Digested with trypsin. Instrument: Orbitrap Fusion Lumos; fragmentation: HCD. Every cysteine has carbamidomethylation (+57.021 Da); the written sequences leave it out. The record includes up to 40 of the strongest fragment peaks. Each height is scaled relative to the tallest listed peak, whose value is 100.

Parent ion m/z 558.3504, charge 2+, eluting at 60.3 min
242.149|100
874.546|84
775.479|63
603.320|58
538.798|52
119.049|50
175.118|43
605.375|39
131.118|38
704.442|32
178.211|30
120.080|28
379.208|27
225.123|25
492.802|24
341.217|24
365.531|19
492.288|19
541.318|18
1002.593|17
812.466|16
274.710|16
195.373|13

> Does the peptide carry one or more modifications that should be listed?
No modifications to list.

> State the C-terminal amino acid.
Arginine (R)

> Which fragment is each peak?
- 242.149: b2
- 874.546: y8
- 775.479: y7
- 175.118: y1
- 605.375: y5
- 704.442: y6
- 120.080: imm. F
- 379.208: y3
- 225.123: b2-17
- 341.217: b3
- 492.288: y4

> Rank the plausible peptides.
LQVAVLIFGR
Conf.: 0.99
Lower-ranked matches: n/a

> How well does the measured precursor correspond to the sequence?
The calculated m/z equals 558.3504; accordingly, the error equals 0.0 ppm.

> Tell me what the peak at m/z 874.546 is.
Peak m/z 874.546 -> y8: the last 8 residues (VAVLIFGR), charge 1+.

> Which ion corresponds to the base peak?
The peak at m/z 242.149 is the ion b2, which here means the first 2 residues (LQ), charge 1+.